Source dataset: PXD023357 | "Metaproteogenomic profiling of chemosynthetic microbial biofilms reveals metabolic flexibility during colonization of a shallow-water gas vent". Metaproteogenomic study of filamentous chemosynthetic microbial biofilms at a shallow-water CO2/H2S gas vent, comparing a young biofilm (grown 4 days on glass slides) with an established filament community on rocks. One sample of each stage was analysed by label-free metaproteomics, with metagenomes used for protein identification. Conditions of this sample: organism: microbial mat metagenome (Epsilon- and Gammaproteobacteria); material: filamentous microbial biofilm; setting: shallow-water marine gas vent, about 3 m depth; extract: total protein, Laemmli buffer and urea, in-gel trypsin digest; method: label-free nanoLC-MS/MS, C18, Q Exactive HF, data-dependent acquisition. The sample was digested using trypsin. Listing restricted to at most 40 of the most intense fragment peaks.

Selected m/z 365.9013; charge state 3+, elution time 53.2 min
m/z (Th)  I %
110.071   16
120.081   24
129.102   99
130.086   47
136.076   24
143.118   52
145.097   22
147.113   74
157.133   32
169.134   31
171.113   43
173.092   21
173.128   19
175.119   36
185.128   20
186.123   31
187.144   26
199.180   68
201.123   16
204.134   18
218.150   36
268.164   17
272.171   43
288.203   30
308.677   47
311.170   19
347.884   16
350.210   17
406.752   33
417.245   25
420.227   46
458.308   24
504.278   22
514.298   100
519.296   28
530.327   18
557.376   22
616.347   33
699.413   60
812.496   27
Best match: VAIIGKPNVGK
Match confidence: high
Modified residues: none; Chemical formula: C50H90N14O13; Mass error: +0.8 ppm
Peak identities: 129.10: y1-H2O, 130.09: y1-NH3, 143.12: a2, 147.11: y1, 171.11: b2, 186.12: y2-H2O, 204.13: y2, 311.17: int PNV, 350.21: y7++, 406.75: y8++, 417.25: y4, 514.30: y5, 699.41: y7, 812.50: y8